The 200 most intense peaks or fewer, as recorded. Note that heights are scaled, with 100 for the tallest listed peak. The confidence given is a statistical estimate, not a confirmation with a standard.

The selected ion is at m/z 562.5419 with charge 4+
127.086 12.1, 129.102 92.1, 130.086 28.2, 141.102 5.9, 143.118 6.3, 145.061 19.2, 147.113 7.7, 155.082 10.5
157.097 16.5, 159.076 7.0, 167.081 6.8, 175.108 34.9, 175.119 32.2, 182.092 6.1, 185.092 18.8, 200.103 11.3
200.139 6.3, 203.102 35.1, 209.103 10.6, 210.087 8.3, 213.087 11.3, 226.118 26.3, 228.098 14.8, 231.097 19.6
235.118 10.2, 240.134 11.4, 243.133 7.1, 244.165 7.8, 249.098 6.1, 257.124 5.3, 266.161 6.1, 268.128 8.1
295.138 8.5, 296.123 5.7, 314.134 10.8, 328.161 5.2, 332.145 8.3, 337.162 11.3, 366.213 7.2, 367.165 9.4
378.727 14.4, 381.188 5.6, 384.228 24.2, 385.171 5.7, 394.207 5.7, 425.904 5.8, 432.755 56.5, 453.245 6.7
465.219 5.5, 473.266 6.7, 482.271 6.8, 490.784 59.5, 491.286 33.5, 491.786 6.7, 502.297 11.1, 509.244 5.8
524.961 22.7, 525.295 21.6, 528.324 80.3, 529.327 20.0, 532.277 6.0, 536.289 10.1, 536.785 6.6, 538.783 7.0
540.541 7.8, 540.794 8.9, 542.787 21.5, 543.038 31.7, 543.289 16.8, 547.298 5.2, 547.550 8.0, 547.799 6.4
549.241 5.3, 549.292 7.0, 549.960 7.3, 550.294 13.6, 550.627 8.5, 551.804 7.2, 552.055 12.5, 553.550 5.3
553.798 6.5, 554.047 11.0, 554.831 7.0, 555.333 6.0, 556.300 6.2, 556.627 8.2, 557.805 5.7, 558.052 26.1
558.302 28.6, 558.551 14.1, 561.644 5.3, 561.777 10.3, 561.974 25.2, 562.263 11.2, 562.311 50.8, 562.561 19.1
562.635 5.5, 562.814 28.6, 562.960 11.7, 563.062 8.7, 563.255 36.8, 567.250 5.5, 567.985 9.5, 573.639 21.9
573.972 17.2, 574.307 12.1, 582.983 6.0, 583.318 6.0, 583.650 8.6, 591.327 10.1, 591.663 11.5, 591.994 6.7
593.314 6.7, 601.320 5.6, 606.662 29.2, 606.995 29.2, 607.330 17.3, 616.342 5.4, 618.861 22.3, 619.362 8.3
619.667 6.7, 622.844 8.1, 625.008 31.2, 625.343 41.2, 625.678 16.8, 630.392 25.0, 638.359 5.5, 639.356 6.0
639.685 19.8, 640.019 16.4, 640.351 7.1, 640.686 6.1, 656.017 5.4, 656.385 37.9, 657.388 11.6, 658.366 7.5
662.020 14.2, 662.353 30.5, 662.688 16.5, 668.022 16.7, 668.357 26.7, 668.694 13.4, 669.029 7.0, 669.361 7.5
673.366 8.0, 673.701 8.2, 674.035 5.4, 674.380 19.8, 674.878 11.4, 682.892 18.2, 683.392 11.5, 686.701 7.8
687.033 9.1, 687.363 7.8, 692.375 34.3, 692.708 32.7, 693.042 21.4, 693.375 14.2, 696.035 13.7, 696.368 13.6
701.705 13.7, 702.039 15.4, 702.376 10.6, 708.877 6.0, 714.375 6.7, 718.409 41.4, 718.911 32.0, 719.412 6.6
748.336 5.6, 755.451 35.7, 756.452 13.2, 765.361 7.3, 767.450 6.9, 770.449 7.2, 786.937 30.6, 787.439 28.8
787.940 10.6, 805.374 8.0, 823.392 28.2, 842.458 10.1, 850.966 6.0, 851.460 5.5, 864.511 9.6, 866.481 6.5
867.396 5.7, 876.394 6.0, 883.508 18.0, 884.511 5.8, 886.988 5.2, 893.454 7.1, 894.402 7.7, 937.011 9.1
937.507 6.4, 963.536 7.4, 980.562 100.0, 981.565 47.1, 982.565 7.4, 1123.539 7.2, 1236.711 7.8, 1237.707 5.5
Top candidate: (carb)-TTETAQHAQGAKPQVQPQKR - 0.99
Modified residues: carbamylation on the N-terminus; Molecular formula: C93H155N33O32; Calculated monoisotopic mass: 2246.1516 Da; Precursor error: -5.8 ppm; Bonds covered: 16 of 19; Source protein: Ferrochelatase, mitochondrial (FECH, P22830); Position in protein: 46-65; Protein's organism: Homo sapiens; Neutral mass: 2246.138 Da; Residues whose order the peaks leave open: G10-A11, P17-K19
Peak labels: 145.061: b1, 175.119: y1, 228.098: b2-18, 257.124: internal AQG, 314.134: internal TET-18, 328.161: internal AQGA, 332.145: internal TET, 337.162: internal AQH, 453.245: internal PQVQ, 465.219: internal QHAQ, 482.271: y8-17^2, 490.784: y8^2, 491.286: y8^2 isotope, 491.786: y8^2 2nd isotope, 524.961: y14^3, 525.295: y14^3 isotope, 528.324: y4, 529.327: y4 isotope, 550.294: internal PQVQP, 554.831: y9^2, 555.333: y9^2 isotope, 591.327: y16^3, 591.663: y16^3 isotope, 591.994: y16^3 2nd isotope, 618.861: y11^2, 619.362: y11^2 isotope, 625.008: y17^3, 625.343: y17^3 isotope, 625.678: y17^3 2nd isotope, 639.356: y5-17, 656.385: y5, 657.388: y5 isotope, 668.022: y18^3, 668.357: y18^3 isotope, 668.694: y18^3 2nd isotope, 669.029: y18^3 3rd isotope, 674.380: y12-17^2, 674.878: y12-17^2 isotope, 682.892: y12^2, 683.392: y12^2 isotope, 701.705: y19^3, 702.039: y19^3 isotope, 702.376: y19^3 2nd isotope, 718.409: y13^2, 718.911: y13^2 isotope, 719.412: y13^2 2nd isotope, 755.451: y6, 756.452: y6 isotope, 786.937: y14^2, 787.439: y14^2 isotope, 787.940: y14^2 2nd isotope, 842.458: y15-17^2, 850.966: y15^2, 866.481: y7-17, 883.508: y7, 884.511: y7 isotope, 937.011: y17^2, 937.507: y17^2 isotope, 963.536: y8-17, 980.562: y8, 981.565: y8 isotope, 982.565: y8 2nd isotope, 1236.711: y11, 1237.707: y11 isotope

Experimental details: Biological source: Homo sapiens. Sample details: clinical group: histologically normal; time: adult; material: natural killer cells; extract: basic reversed-phase peptide fractionation; method: basic reversed-phase fractionation, LTQ Orbitrap Elite; fraction: 15. Precursor fragmentation: HCD.